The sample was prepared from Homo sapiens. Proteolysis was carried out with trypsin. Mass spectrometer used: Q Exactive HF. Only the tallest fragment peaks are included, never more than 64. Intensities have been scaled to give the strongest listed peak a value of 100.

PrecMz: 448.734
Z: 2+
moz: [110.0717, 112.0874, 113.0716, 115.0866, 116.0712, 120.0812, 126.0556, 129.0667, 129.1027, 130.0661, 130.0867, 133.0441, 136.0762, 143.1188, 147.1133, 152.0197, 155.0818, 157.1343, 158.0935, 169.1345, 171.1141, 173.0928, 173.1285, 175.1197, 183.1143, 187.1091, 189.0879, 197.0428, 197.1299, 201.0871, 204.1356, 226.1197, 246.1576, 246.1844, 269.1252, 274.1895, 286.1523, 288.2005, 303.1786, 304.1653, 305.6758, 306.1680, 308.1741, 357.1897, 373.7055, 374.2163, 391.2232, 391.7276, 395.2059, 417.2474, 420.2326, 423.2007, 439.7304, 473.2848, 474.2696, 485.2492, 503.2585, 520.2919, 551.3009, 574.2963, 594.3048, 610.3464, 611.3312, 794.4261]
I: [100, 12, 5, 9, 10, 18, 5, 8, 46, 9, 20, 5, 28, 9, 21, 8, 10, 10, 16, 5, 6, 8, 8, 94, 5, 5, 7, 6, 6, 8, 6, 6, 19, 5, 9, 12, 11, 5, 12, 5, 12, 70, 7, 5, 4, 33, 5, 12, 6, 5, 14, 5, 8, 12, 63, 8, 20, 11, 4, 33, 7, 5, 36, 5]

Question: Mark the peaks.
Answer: 175.1197 is y1 +R, 304.1653 is y2 +Q[Deamidated], 417.2474 is y3 +I, 474.2696 is y4 +G, 611.3312 is y5 +H, 306.1680 is y5++, 391.2232 is y7++ +GL, 423.2007 is b4, 158.0935 is y1-NH3, 286.1523 is y2-H2O, 594.3048 is y5-NH3, 395.2059 is a4, 439.7304 is precursor-H2O++, 143.1188 is GL-CO internal, 171.1141 is GL internal, 308.1741 is GLH internal, 110.0717 is Imm-H, 112.0874 is Imm-R-NH3

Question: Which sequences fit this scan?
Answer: DGLHGIQ[Deamidated]R
How sure: 0.90

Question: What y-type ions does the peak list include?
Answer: y1, y2, y3, y4, y5 and y7.

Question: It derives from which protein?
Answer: Laminin subunit alpha-3 (LAMA3, Q16787), residues 2271 to 2278.

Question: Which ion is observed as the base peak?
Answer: Peak m/z 110.0717 -> Imm-H: the immonium ion of histidine.

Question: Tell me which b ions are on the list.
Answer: b4.